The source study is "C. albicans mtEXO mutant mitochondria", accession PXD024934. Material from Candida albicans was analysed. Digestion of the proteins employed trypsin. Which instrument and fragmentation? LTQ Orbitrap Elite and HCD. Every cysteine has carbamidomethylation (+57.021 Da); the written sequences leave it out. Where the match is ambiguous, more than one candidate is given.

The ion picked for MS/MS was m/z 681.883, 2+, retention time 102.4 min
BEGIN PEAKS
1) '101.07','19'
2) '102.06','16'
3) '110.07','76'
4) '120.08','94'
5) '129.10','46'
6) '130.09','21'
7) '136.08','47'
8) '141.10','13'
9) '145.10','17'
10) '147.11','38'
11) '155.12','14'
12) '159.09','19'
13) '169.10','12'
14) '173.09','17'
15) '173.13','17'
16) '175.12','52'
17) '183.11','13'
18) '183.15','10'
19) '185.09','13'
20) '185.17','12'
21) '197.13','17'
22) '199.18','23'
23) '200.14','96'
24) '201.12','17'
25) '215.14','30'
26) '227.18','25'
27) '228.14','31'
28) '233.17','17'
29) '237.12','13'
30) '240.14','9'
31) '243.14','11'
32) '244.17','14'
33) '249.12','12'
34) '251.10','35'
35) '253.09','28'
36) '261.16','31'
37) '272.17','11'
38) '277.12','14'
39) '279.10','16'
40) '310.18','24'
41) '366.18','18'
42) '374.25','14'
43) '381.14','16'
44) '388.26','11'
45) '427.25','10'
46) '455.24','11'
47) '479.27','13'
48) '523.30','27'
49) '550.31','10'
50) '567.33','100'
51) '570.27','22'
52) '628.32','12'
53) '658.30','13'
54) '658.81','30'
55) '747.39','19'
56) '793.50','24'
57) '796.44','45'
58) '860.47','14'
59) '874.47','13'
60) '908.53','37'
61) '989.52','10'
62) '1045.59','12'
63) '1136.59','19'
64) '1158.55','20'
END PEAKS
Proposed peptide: FGIHDLLPPTPR 0.99
Formula: C64H99N17O16
Bonds covered: 6 of 11
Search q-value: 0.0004
Source protein: Mitochondrial 54S ribosomal protein YmL25 (CAALFM_CR10830CA, A0A1D8PUC5)
Residues the ladder does not order: F1-I3, P8-T10
Peak assignments:
110.07  imm H
120.08  imm F
175.12  y1
272.17  y2
366.18  internal IHD
427.25  a4
455.24  b4
523.30  y9++
550.31  y5-NH3
567.33  y5
570.27  b5
793.50  y7
796.44  b7
908.53  y8
1045.59  y9
Further peaks fit a co-eluting peptide: NIFEICQAAGIK (2+, m/z 682.36): y1 147.11, b2 228.14, y4 388.26, y7 747.39, y8 860.47, y9 989.52, y10 1136.59